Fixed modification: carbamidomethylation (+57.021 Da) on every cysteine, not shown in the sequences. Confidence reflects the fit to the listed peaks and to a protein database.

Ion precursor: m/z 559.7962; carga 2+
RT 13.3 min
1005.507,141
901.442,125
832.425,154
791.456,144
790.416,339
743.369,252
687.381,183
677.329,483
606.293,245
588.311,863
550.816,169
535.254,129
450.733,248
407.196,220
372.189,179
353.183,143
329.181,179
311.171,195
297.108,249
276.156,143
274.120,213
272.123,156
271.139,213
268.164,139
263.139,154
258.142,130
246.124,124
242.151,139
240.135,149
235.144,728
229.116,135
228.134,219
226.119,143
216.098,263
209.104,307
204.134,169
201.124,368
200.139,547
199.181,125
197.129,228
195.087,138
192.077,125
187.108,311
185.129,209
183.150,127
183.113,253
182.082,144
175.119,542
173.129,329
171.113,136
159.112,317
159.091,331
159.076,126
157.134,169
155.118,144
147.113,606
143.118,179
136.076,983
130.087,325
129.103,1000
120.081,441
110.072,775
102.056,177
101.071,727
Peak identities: y1-H2O at 129.10, immonium Q at 101.07, y1 at 147.11, y6 at 677.33, b2 at 201.12, y7 at 790.42, a2 at 173.13, y1-NH3 at 130.09, b2-H2O at 183.11, y8-H2O^2+ at 450.73, y5 at 606.29, y3 at 407.20, AAQ internal at 271.14, b3-H2O at 311.17, b3 at 329.18, immonium E at 102.06, y2 at 276.16, y9 at 1005.51, y2-H2O at 258.14, y4 at 535.25, y8-NH3 at 901.44
First choice: LSQLAAQMEK 99%
Mods: none
Monoisotopic mass: 1117.5801 Da
Intensity explained: 36%
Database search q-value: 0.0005
Taxon: Saccharomyces cerevisiae
Neutral mass: 1117.578 Da
Specificity: one end was not made by the enzyme

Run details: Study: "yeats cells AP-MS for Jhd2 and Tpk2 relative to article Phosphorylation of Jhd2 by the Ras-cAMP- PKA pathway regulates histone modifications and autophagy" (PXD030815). Biological source: Saccharomyces cerevisiae. Experimental condition: material: affinity-purified protein complexes from cell lysate; medium: YPD rich medium; time: grown to OD600 1.0; extract: anti-FLAG or IgG bead affinity purification, on-bead trypsin digest. The digest was prepared with trypsin. Spectra from Q Exactive HF, fragmentation method HCD.